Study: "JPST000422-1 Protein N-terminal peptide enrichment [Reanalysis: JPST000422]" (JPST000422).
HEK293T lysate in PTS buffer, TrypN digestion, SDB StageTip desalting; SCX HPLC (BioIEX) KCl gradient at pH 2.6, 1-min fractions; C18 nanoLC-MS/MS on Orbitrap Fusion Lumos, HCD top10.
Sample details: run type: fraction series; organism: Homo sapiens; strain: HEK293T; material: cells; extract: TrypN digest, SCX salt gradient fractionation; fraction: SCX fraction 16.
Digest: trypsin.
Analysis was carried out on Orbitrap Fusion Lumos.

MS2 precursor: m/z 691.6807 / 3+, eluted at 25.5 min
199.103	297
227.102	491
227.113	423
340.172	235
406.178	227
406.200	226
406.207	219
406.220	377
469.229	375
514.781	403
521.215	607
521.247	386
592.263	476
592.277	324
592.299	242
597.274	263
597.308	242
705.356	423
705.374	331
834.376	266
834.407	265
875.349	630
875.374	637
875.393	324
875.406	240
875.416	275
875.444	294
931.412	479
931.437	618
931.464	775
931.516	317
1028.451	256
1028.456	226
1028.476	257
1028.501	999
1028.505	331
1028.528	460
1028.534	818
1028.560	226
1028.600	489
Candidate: GIPELEQYDPPELADSSGR
How sure: high
PTMs: none
Molecular formula: C89H137N23O34
Theoretical neutral mass: 2071.9698 Da
Precursor error: +24.3 ppm
Intensity explained: 25%
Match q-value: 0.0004
Measured neutral mass: 2072.020 Da
Stretches of unproven order: G1-D9, S16-R19
Fragment annotation:
- y4, 406.207
- y5, 521.247
- y6, 592.263
- y7, 705.356
- y8, 834.407
- y9, 931.437
- y10, 1028.501
- b9-NH3, 1028.456
- int(PELE), 469.229